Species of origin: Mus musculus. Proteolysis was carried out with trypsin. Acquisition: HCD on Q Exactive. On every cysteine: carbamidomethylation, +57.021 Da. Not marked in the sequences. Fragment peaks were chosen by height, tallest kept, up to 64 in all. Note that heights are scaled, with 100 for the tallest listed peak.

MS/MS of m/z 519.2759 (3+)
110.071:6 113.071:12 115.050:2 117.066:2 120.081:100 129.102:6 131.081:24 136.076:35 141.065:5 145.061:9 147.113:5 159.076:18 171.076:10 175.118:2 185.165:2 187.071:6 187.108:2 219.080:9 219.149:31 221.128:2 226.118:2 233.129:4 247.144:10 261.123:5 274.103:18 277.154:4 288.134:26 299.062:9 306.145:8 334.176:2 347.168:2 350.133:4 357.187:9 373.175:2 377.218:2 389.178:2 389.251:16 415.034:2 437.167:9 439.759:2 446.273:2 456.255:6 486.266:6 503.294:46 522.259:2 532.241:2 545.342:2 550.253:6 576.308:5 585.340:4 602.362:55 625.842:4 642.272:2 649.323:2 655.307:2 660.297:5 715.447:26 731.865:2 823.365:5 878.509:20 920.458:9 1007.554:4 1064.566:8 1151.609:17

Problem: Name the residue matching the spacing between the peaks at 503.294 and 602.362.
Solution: Measured gap 99.068 versus residue mass 99.068: a match to valine (V).

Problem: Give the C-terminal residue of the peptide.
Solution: K (lysine).

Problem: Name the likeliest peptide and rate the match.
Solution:
  GTFVSGEYLVNK(+114.04)K	very high, 99%

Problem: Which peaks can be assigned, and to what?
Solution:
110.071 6 n/a
113.071 12 n/a
115.050 2 n/a
117.066 2 int(SG-CO)
120.081 100 immonium F
129.102 6 y1-H2O
131.081 24 a2
136.076 35 immonium Y
141.065 5 b2-H2O
145.061 9 int(SG)
147.113 5 y1
159.076 18 b2
171.076 10 n/a
175.118 2 n/a
185.165 2 n/a
187.071 6 int(GE)
187.108 2 int(VS)
219.080 9 n/a
219.149 31 int(FV-CO)
221.128 2 n/a
226.118 2 n/a
233.129 4 n/a
247.144 10 int(FV)
261.123 5 n/a
274.103 18 int(SGE)
277.154 4 int(YL)
288.134 26 b3-H2O
299.062 9 n/a
306.145 8 b3
334.176 2 int(FVS)
347.168 2 n/a
350.133 4 int(GEY)
357.187 9 int(NK(+114.04))
373.175 2 int(VSGE)
377.218 2 n/a
389.178 2 n/a
389.251 16 y2
415.034 2 n/a
437.167 9 int(SGEY)
439.759 2 y6++
446.273 2 n/a
456.255 6 int(VNK(+114.04))
486.266 6 y3-NH3
503.294 46 y3
522.259 2 n/a
532.241 2 n/a
545.342 2 n/a
550.253 6 n/a
576.308 5 y9++
585.340 4 y4-NH3
602.362 55 y4
625.842 4 y10++
642.272 2 n/a
649.323 2 n/a
655.307 2 n/a
660.297 5 b7-H2O
715.447 26 y5
731.865 2 n/a
823.365 5 b8-H2O
878.509 20 y6
920.458 9 n/a
1007.554 4 y7
1064.566 8 y8
1151.609 17 y9

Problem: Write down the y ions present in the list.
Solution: y1, y2, y3, y4, y5, y6, y7, y8, y9 and y10.

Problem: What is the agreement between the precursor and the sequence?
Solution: The deviation from the calculated m/z of 519.2753 is +1.1 ppm.

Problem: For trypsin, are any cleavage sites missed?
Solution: None present.